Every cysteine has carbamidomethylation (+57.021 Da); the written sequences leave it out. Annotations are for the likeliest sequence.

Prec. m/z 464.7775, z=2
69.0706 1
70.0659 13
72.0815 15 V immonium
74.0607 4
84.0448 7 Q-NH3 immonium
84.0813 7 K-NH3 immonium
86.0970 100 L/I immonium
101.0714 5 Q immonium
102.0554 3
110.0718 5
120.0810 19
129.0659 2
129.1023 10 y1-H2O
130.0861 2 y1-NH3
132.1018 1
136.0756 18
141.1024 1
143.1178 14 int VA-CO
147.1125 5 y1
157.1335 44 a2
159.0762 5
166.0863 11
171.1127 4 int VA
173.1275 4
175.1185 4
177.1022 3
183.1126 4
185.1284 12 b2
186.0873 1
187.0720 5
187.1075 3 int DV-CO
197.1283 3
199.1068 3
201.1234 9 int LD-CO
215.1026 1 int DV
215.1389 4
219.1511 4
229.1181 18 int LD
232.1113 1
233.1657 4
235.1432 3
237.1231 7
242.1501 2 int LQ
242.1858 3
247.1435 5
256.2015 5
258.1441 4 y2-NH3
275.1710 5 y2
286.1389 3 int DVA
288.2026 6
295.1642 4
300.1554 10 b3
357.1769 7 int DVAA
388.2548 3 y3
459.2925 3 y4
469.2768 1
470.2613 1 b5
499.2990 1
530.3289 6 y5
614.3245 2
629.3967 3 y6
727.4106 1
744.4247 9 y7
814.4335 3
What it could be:
1) ALDVAALQK, 0.99
Precursor mass error: +1.6 ppm | Intensity explained: 65% | Backbone bonds with an ion: 7 of 8 | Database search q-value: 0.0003 | Protein: Transmembrane protein 214 (Tmem214, Q8BM55) | Neutral mass: 927.540 Da | Order not shown by the fragments: A1-L2

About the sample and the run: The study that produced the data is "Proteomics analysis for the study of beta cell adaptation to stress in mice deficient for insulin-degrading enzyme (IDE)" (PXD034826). Taxonomy: Mus musculus. Sample conditions: strain: NOD; material: pancreatic islets. Digestion was done with trypsin. Measurements were performed with timsTOF as the instrument. The peak lists were processed by MaxQuant, which moves fragments of known charge to their 1+ m/z.